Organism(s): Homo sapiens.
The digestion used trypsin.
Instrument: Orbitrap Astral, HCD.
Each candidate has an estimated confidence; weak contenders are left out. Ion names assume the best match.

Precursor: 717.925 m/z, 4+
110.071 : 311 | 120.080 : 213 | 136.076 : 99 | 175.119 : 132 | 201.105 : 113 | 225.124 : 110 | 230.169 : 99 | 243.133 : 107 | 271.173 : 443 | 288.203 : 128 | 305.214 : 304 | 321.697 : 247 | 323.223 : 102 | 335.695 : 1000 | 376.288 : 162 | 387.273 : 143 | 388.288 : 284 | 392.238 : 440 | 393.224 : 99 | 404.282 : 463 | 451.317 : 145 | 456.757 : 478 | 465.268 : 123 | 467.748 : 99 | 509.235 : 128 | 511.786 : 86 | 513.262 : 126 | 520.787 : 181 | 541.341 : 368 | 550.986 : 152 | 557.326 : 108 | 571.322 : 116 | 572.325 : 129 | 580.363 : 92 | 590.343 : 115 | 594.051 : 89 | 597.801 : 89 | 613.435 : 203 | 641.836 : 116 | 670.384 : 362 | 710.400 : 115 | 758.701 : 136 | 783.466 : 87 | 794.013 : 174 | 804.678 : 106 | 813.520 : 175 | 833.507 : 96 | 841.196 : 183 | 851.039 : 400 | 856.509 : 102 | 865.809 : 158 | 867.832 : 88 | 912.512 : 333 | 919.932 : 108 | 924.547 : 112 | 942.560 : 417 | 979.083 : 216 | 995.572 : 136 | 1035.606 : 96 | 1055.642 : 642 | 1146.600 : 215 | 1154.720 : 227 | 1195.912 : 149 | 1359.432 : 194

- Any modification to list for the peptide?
  Affirmative: a TMTpro tag on the N-terminus and a TMTpro tag on K9.

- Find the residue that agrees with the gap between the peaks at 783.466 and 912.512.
  Observed 129.046, residue mass 129.043, matched to glutamate (E).

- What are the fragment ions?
    110.071 immonium H
  175.119 y1
  225.124 int EL-H2O
  243.133 int EL
  271.173 b2++
  288.203 y2
  305.214 cleaved tag
  335.695 b3++
  376.288 a1
  387.273 y3
  392.238 b4++
  404.282 b1
  456.757 b5++
  509.235 int HELE
  511.786 b6-H2O++
  520.787 b6++
  541.341 b2
  572.325 b9+++
  613.435 y5
  641.836 b8++
  670.384 b3
  783.466 b4
  794.013 y11++
  813.520 y7
  851.039 y12++
  912.512 b5
  924.547 y8-H2O
  942.560 y8
  979.083 y14++
  1055.642 y9
  1154.720 y10

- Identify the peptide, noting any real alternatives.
  (tmtpro)-VHELEQQNK(tmtpro)VLEAELLVLR
Confidence: 99%